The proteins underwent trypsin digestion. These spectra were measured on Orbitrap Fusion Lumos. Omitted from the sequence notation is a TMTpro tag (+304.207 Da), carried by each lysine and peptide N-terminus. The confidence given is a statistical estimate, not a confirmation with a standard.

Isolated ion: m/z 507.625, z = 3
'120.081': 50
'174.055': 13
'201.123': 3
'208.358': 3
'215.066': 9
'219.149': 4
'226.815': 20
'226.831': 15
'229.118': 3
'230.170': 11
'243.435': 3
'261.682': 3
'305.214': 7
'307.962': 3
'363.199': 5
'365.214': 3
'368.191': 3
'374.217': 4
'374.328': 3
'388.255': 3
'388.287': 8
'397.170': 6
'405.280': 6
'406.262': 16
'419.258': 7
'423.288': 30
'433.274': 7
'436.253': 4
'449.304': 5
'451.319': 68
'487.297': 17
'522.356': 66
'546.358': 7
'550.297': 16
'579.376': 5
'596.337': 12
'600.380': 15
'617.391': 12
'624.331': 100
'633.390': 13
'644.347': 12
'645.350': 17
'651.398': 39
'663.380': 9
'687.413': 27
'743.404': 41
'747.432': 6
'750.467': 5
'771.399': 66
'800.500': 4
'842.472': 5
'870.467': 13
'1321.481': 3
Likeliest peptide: TW(diox)FVEAK [90%]
Formula: C59[13C]14H111N11[15N]4O19
Explained intensity: 61%
Measured neutral mass: 1519.853 Da
Residues whose order the peaks leave open: none
Peak assignments:
120.08	imm. F
201.12	int VE-CO
229.12	int VE
261.68	y2++
305.21	tag ion
406.26	b1
451.32	y1
522.36	y2
596.34	a2
624.33	b2
633.39	y3-H2O
651.40	y3
743.40	a3
750.47	y4
771.40	b3
842.47	a4
870.47	b4